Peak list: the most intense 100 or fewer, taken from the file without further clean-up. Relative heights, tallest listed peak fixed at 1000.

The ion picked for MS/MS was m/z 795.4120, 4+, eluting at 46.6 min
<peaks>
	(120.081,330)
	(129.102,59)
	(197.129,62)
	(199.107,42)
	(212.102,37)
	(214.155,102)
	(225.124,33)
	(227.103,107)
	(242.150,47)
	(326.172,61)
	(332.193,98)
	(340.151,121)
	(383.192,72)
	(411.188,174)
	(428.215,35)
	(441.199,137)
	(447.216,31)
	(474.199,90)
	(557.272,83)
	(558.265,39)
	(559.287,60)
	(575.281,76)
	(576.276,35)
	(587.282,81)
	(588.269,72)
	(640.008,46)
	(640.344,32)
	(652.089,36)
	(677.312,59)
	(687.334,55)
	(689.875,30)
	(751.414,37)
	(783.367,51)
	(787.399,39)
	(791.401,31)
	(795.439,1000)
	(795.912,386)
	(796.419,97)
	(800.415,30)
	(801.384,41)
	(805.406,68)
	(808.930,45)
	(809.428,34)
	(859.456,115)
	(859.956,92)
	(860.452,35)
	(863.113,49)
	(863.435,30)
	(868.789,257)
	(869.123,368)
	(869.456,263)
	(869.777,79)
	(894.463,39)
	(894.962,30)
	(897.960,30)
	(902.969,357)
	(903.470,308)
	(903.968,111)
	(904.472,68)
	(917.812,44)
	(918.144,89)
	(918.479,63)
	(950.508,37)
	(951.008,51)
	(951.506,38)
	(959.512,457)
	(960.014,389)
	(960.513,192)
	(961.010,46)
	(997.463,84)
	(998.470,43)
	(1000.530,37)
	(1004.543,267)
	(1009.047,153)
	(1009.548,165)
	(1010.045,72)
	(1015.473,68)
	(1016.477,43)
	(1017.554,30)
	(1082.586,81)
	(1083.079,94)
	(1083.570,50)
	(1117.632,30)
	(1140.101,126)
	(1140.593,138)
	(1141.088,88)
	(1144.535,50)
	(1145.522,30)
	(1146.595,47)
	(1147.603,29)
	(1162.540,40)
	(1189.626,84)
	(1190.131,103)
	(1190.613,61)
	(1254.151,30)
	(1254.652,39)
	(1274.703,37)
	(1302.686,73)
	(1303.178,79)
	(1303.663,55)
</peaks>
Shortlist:
  QLDAFPEVDFVLSTDNLKELVKTEDGQK, 99%
Formula: C141H224N34O49 | Calculated mass: 3177.6081 Da | Precursor error: +3.4 ppm | Matched intensity: 74% | Bond coverage: 20 of 27 | Precursor neutral mass: 3177.619 Da
Fragment ions: y3 332.193, y4 447.216, y6 677.312, y7 805.406, y9 1017.554, y10 1146.595, y11 1274.703, y13++ 751.414, y14++ 808.930, y15++ 859.456, y16++ 902.969, y17++ 959.512, y17+++ 640.008, y18++ 1009.047, y19++ 1082.586, y20++ 1140.101, y21++ 1189.626, y22++ 1254.151, y23++ 1302.686, y23+++ 868.789, y24+++ 917.812, b2 242.150, b4 428.215, b5 575.281, b7 801.384, b9 1015.473, b10 1162.540, y1-H2O 129.102, y7-H2O 787.399, y9-NH3 1000.530, y14-NH3++ 800.415, y16-NH3++ 894.463, y17-H2O++ 950.508, y17-NH3++ 951.008, b2-NH3 225.124, b3-NH3 340.151, b4-NH3 411.188, b5-H2O 557.272, b5-NH3 558.265, b7-H2O 783.367, b9-H2O 997.463, b10-H2O 1144.535, b10-NH3 1145.522, a2 214.155, int PE-CO 199.107, int PE 227.103, int PEV 326.172, int PEVD 441.199, int PEVDF 588.269, int PEVDFV 687.334, imm(F) 120.081, y17+++ M+1 640.344, y14++ M+1 809.428, y15++ M+1 859.956, y15++ M+2 860.452, y23+++ M+1 869.123, y23+++ M+2 869.456, y16-NH3++ M+1 894.962, y16++ M+1 903.470, y16++ M+2 903.968, y16++ M+3 904.472, y24+++ M+1 918.144, y24+++ M+2 918.479, y17-NH3++ M+1 951.506, y17++ M+1 960.014, y17++ M+2 960.513, y17++ M+3 961.010, b9-H2O M+1 998.470, y18++ M+1 1009.548, y18++ M+2 1010.045, b9 M+1 1016.477, y19++ M+1 1083.079, y20++ M+1 1140.593, y20++ M+2 1141.088, y10 M+1 1147.603, y21++ M+1 1190.131, y22++ M+1 1254.652, y23++ M+1 1303.178

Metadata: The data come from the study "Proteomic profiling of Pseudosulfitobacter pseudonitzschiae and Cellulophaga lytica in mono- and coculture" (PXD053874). The study covers Cellulophaga lytica and Pseudosulfitobacter pseudonitzschiae. Conditions of this sample: material: cells from agar colonies; medium: RMAR agar (1.2% agar). Protease used: trypsin. Spectra from Orbitrap Exploris 480, fragmentation method HCD.